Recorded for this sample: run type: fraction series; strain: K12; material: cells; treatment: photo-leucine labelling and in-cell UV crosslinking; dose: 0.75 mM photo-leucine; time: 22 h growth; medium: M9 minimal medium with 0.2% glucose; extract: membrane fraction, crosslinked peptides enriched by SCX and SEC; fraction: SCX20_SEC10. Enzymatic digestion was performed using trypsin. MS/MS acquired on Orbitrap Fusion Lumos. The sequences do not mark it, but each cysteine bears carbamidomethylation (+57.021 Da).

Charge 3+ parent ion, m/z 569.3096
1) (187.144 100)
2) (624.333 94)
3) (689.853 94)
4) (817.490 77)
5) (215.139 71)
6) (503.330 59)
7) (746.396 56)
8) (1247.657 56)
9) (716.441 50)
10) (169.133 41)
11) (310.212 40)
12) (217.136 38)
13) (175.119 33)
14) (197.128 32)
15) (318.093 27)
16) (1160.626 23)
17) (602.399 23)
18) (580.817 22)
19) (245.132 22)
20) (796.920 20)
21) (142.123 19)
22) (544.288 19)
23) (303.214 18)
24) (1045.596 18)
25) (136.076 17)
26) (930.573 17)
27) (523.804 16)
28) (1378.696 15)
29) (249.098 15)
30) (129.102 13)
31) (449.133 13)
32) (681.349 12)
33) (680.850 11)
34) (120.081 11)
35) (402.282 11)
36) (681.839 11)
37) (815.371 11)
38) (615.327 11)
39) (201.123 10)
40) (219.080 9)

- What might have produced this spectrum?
  LTLMSDDLTNVTVKR (high)

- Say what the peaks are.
  y1 = 175.119, a2 = 187.144, b2-H2O = 197.128, VT internal = 201.123, b2 = 215.139, LM-CO internal = 217.136, MS internal = 219.080, LM internal = 245.132, y2 = 303.214, b3-H2O = 310.212, SDD internal = 318.093, y3 = 402.282, MSDD internal = 449.133, y4 = 503.330, y10++ = 580.817, y5 = 602.399, y11-H2O++ = 615.327, y11++ = 624.333, y12-H2O++ = 680.850, y12-H2O++ M+1 = 681.349, y12++ = 689.853, y6 = 716.441, y13++ = 746.396, y14++ = 796.920, y7 = 817.490, y8 = 930.573, y9 = 1045.596, y10 = 1160.626, y11 = 1247.657, y12 = 1378.696

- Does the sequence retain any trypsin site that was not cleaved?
  The enzyme failed to cut after K14, giving a count of 1.

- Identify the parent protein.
  Uncharacterized lipoprotein YedD (yedD, P31063), residues 80 to 94.

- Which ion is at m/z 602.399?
  It is y5 at m/z 602.399: the last 5 residues (VTVKR), charge 1+.

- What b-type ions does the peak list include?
  b2.